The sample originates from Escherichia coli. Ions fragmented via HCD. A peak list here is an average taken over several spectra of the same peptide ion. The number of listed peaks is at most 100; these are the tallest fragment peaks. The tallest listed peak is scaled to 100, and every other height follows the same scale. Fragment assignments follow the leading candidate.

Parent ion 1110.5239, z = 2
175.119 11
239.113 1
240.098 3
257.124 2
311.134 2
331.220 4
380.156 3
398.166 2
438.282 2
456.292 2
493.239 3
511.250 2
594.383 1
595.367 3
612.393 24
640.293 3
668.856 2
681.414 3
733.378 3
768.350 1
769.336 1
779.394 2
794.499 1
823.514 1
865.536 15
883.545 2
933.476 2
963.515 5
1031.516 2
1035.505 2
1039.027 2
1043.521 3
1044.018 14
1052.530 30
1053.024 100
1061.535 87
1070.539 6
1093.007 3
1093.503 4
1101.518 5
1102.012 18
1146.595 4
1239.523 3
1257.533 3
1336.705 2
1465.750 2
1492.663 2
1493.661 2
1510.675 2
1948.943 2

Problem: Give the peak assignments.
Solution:
175.119,y1 +R
331.220,y2 +R
612.393,y5 +PAI
779.394,y6 +S[Phospho]
963.515,y8 +AL
257.124,b2 +QQ
1257.533,b11
595.367,y5-17
681.414,y6-98
794.499,y7-98
865.536,y8-98
1336.705,y12-98
668.856,y12-98^2
1465.750,y13-98
733.378,y13-98^2
933.476,y17-98^2
239.113,b2-18
240.098,b2-17
311.134,b3-17
398.166,b4-17
511.250,b5-17
640.293,b6-17
768.350,b7-18
769.336,b7-17
1239.523,b11-18
1510.675,b14-98
1061.535,parent-98^2
1101.518,parent-18^2
1102.012,parent-17^2
438.282,internal PAIR

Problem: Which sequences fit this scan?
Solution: QQASLEEQNNDALS[Phospho]PAIRR (99%)

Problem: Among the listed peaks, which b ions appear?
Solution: b2 and b11.

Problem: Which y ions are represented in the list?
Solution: y1, y2, y5, y6 and y8.

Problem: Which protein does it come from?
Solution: Dihydrolipoyllysine-residue succinyltransferase component of 2-oxoglutarate dehydrogenase complex (sucB, P0AFG6), residues 102 to 120.